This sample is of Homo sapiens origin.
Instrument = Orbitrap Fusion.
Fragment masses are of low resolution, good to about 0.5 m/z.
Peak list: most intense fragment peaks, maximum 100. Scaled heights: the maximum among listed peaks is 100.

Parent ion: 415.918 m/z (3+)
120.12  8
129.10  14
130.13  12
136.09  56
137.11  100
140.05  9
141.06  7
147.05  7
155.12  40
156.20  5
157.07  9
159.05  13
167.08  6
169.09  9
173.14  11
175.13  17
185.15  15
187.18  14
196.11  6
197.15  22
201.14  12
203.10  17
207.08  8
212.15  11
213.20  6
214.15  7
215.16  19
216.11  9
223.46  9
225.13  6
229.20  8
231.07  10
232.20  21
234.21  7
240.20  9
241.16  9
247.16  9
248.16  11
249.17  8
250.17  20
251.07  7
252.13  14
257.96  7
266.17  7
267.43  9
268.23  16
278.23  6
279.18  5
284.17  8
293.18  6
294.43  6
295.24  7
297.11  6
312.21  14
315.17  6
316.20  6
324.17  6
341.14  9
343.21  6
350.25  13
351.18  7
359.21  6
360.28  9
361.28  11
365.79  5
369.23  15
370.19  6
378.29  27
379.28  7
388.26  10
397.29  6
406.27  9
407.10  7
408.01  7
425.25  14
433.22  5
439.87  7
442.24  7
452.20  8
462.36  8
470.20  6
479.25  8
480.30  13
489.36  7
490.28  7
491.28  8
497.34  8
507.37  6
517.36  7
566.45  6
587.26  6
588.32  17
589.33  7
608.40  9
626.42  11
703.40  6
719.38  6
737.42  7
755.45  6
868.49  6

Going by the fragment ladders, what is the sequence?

Precursor: m/z 415.918; charge: 3+; neutral mass: 1244.732 Da.

Reading the y ions from the C-terminus, with water plus a proton (19.018) as the start:
y 155.12: +136.10 = an unassigned stretch
y 268.23: +113.11 = L/I
y 369.23: +101.00 = T
y 497.34: +128.11 = K/Q
y 626.42: +129.08 = E
y 755.45: +129.03 = E
y 868.49: +113.04 = L/I
Last y ion to whole peptide (MH+): 377.25 = an unassigned stretch

b series, read from the N-terminus, beginning at a proton (1.007):
b 250.17: +249.16 = an unassigned stretch
b 491.28: +241.11 = a gap that fits K/Q + L/I (order open)

b 250.17 plus y 868.49 differs from the neutral mass plus two protons by 128.09 = K/Q

Result: [249.16 Da](K/Q)LEE(K/Q)TL[136.10 Da], incomplete where a mass is shown. Any L could be I.

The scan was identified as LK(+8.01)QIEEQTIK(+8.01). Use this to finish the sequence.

249.16: LK(+8.01), 249.193 by calculation
136.10: K(+8.01), 136.109 by calculation
The whole peptide comes to 1244.731 Da, against 1244.732 measured.

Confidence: 0.99
Fragment ions:
y1: 155.12
y2: 268.23
y3: 369.23
y3^2+: 185.15
y4: 497.34
y5: 626.42
y6: 755.45
y7: 868.49
b2: 250.17
b4: 491.28
y1-H2O: 137.11
y4-H2O: 479.25
y4-NH3: 480.30
b2-H2O: 232.20
b3-H2O: 360.28
a3: 350.25
b3 or y6^2+: 378.29